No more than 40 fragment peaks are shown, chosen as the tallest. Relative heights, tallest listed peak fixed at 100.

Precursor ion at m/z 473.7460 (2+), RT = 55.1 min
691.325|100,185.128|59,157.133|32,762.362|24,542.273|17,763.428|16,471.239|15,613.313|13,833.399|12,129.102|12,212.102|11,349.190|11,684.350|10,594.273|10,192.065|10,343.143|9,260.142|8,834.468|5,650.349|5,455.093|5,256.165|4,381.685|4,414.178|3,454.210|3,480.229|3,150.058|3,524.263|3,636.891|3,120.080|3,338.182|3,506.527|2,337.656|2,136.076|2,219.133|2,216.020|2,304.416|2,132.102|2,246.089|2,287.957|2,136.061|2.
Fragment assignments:
* 150.058 = y1
* 349.190 = y3
* 480.229 = y4
* 594.273 = y5
* 691.325 = y6
* 762.362 = y7
* 381.685 = y7(2+)
* 833.399 = y8
* 185.128 = b2
* 256.165 = b3
* 337.656 = y6-NH3(2+)
* 157.133 = a2
* 212.102 = PN internal
* 246.089 = NM internal
* 260.142 = MK internal
* 343.143 = PNM internal
* 414.178 = APNM internal
* 471.239 = PNMK internal
* 542.273 = PNMKA internal
Suggested sequence: IAAPNMKAM
Conf.: 0.99
Modified residues: none
Formula: C40H71N11O11S2
Calculated monoisotopic mass: 945.4776 Da
Mass error: -0.2 ppm
Share of listed intensity explained: 76%
Cleavages seen: 7 of 8
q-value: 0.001
Protein match: Structural maintenance of chromosomes protein 1A (SMC1A, Q14683)
Location: 1020-1028
Observed mass: 945.477 Da

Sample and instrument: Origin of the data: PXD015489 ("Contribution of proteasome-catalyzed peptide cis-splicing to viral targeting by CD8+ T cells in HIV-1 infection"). This one is from Homo sapiens. Conditions of this sample: strain: CD4.221 HLA-C*03:03 transfectant; material: B cell line cells; treatment: HIV-1 NL4-3 infection; extract: HLA class I-bound peptides (W6/32 immunoprecipitation). Note that the peptides were measured with no protease digestion. Mass spectrometer used: Orbitrap Fusion Lumos.